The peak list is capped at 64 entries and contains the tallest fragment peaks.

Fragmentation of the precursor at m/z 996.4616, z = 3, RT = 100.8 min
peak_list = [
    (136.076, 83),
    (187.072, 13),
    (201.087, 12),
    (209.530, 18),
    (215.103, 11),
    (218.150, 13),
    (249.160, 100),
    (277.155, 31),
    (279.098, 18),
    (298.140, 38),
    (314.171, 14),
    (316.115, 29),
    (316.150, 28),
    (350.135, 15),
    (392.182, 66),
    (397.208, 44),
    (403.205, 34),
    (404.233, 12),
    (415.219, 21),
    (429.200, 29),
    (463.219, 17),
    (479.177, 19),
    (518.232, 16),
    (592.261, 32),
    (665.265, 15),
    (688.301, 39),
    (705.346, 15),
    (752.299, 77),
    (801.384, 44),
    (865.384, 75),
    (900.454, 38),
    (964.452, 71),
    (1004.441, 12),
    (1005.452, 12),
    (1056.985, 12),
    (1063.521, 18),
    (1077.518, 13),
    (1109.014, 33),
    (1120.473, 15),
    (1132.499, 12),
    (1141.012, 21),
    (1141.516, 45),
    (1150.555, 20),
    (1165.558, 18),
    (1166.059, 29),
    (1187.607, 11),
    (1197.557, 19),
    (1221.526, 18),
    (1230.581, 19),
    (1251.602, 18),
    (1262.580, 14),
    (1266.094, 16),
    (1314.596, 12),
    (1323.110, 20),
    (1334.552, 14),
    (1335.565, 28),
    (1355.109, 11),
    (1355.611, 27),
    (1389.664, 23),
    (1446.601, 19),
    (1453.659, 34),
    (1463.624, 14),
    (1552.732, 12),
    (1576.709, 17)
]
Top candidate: FFDAELSQMQTHVSDTSVVLSM[Oxidation]DNNR
ID confidence: high, 90%
Molecular formula: C125H195N35O46S2
Theoretical neutral mass: 2986.3437 Da
Share of listed intensity explained: 36%
Cleavages seen: 11 of 25
Organism: Homo sapiens
Neutral mass: 2986.363 Da
Ions assigned: 403.205: y3, 518.232: y4, 665.265: y5, 752.299: y6, 865.384: y7, 964.452: y8, 1063.521: y9, 1150.555: y10, 1251.602: y11, 1453.659: y13, 1552.732: y14, 688.301: y6-CH4SO, 801.384: y7-CH4SO, 900.454: y8-CH4SO, 1187.607: y11-CH4SO, 1389.664: y13-CH4SO, 314.171: internal AEL, 316.115: internal DAE, 429.200: internal DAEL

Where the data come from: Taxonomy: Homo sapiens. Sample conditions: material: stimulated saliva; extract: LysC and trypsin digest; method: nano-LC C18 reversed phase, Q Exactive HF, top12 DDA HCD. Note that fragmentation was by HCD.